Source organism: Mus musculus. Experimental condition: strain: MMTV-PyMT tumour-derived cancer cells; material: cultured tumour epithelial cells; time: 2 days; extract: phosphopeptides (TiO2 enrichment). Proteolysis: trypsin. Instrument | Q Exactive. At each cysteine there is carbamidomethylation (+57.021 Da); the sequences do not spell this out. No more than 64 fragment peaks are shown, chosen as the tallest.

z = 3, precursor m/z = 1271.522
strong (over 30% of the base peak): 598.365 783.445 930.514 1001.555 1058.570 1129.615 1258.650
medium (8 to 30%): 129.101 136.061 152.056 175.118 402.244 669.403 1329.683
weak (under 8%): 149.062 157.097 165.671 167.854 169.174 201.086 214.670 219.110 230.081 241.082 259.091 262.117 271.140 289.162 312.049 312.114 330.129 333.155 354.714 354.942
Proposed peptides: {"GVNFAEEPM[Oxidation]RS[Phospho]DS[Phospho]ENGEEEEAAEAGAFNAPVINR": "90%"}
Mods: oxidation on M9, phosphorylation on S11 and phosphorylation on S13
Calculated mass: 3811.5346 Da
Explained intensity: 88%
Bonds covered: 14 of 33
From protein: cAMP-dependent protein kinase type II-beta regulatory subunit (Prkar2b, P31324)
Residues: 73-106
Organism: Mus musculus
Measured neutral mass: 3811.544 Da
Residues whose order the peaks leave open: G1-V2, F4-A21, P30-V31
Peak annotations: 1058.570 [y10], 598.365 [y5], 1129.615 [y11], 930.514 [y8], 783.445 [y7], 1258.650 [y12], 1001.555 [y9], 1329.683 [y13], 669.403 [y6], 175.118 [y1], 129.101 [a2], 402.244 [y3], 201.086 [int(AE)], 271.140 [b3], 241.082 [int(EE-H2O)], 333.155 [int(NFA)], 289.162 [y2], 330.129 [int(AEE)], 262.117 [int(NF)], 219.110 [int(FA)], 157.097 [b2], 259.091 [int(EE)]